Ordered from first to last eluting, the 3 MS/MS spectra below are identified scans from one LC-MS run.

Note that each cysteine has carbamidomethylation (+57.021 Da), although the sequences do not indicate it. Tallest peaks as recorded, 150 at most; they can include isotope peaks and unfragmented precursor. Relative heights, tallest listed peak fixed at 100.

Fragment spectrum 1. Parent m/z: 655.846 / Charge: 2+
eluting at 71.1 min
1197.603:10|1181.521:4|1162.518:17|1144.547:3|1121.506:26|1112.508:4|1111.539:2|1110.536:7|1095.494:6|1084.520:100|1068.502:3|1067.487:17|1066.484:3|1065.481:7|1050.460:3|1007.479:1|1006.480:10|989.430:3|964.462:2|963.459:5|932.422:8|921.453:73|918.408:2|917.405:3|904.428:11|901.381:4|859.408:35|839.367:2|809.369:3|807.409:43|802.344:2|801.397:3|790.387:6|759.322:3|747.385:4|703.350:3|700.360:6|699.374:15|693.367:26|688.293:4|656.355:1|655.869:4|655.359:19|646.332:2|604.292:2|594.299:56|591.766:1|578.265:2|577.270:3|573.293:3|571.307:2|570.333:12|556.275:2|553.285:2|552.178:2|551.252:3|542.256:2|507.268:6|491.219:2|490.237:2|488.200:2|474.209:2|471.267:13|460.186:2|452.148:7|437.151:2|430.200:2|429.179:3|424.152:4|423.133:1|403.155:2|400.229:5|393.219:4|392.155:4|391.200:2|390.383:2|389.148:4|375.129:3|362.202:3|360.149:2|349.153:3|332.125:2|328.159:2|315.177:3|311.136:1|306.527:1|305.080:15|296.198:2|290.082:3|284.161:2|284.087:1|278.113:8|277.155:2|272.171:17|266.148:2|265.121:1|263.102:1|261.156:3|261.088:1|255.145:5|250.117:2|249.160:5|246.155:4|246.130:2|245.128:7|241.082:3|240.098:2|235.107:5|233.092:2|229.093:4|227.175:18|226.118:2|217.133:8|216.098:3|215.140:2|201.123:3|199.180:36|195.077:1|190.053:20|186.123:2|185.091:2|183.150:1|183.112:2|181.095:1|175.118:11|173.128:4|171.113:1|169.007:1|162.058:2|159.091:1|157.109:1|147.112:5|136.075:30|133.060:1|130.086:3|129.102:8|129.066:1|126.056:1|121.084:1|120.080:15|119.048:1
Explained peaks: 175.118 -> y1 +R; 246.155 -> y2 +A; 393.219 -> y3 +F; 507.268 -> y4 +N; 594.299 -> y5 +S; 693.367 -> y6 +V; 807.409 -> y7 +N; 921.453 -> y8 +N; 1084.520 -> y9 +Y; 1197.603 -> y10 +L; 227.175 -> b2 +LL; 157.109 -> y1-H2O; 490.237 -> y4-NH3; 577.270 -> y5-NH3; 790.387 -> y7-NH3; 904.428 -> y8-NH3; 1067.487 -> y9-NH3; 700.360 -> b6-NH3; 199.180 -> a2; 229.093 -> NN internal; 249.160 -> LY-CO internal; 250.117 -> YN-CO internal; 277.155 -> LY internal; 278.113 -> YN internal; 328.159 -> NNV internal; 349.153 -> SNF internal; 391.200 -> LYN internal; 392.155 -> YNN internal; 120.080 -> immonium F; 136.075 -> immonium Y; 121.084 -> immonium F iso1
Shortlist:
1. LLYNNVSNFAR (secure, 99%)
Modified residues: none; Monoisotopic mass: 1309.6779 Da; Cleavages seen: 10 of 10; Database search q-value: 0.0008

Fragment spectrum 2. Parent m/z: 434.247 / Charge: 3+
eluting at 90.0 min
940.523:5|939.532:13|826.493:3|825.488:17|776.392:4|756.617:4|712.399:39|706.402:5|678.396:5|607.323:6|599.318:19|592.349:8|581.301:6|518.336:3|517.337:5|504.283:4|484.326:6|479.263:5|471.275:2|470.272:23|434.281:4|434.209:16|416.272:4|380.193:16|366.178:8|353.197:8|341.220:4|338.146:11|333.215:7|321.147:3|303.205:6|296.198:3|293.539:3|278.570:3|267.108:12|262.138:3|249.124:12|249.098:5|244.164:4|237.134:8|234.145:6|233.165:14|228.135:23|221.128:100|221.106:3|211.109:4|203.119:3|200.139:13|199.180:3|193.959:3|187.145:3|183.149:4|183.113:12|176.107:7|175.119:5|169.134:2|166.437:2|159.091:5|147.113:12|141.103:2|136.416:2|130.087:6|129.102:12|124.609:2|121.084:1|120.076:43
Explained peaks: 147.113 -> y1 +K; 234.145 -> y2 +S; 333.215 -> y3 +V; 470.272 -> y4 +H; 599.318 -> y5 +E; 712.399 -> y6 +L; 825.488 -> y7 +L; 939.532 -> y8 +N; 249.124 -> b2 +TF; 129.102 -> y1-H2O; 130.087 -> y1-NH3; 581.301 -> y5-H2O; 221.128 -> a2; 200.139 -> LN-CO internal; 228.135 -> LN internal; 237.134 -> HV internal; 249.098 -> EH-H2O internal; 267.108 -> EH internal; 341.220 -> LNL internal; 366.178 -> EHV internal; 380.193 -> LEH internal; 479.263 -> LEHV internal; 471.275 -> y4 iso1; 826.493 -> y7 iso1
Shortlist:
1. TFLNLLEHVSK (secure, 99%)
Modified residues: none; Monoisotopic mass: 1299.7187 Da; Cleavages seen: 9 of 10; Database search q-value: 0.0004

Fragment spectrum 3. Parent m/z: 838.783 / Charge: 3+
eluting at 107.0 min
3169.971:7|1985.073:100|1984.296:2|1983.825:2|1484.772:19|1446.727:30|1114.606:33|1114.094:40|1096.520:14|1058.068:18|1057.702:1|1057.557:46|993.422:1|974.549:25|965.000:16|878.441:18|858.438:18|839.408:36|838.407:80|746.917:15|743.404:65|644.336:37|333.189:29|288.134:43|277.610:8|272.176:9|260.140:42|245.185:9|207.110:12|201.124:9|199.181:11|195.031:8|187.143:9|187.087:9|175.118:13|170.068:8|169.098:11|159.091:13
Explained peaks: 175.118 -> y1 +R; 333.189 -> y3 +SA; 644.336 -> y6 +PVD; 743.404 -> y7 +V; 858.438 -> y8 +D; 1446.727 -> y13; 1985.073 -> y18; 1057.557 -> y19 2+ +E; 1114.094 -> y20 2+ +L; 288.134 -> b2 +TW; 260.140 -> a2; 159.091 -> immonium W; 1058.068 -> y19 2+ iso1
Shortlist:
1. TWLEGLVLRPTYNLDVPVDSAR (probable, 90%)
Modified residues: none; Monoisotopic mass: 2513.3278 Da; Cleavages seen: 9 of 21; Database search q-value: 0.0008; Protein: 26S proteasome non-ATPase regulatory subunit 2 (g.27577, A0A1B6ETC8)

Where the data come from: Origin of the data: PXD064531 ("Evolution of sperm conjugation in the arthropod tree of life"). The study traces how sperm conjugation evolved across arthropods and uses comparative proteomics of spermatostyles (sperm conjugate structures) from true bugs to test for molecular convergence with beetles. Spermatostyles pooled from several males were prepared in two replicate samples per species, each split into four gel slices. Conditions of this sample: organism: Lepyronia quadrangularis; material: spermatostyles (pooled from several males); extract: SDS-PAGE gel slice, in-gel tryptic digest; fraction: gel slice 2. For digestion, trypsin was used. Instrument | Orbitrap Fusion Lumos.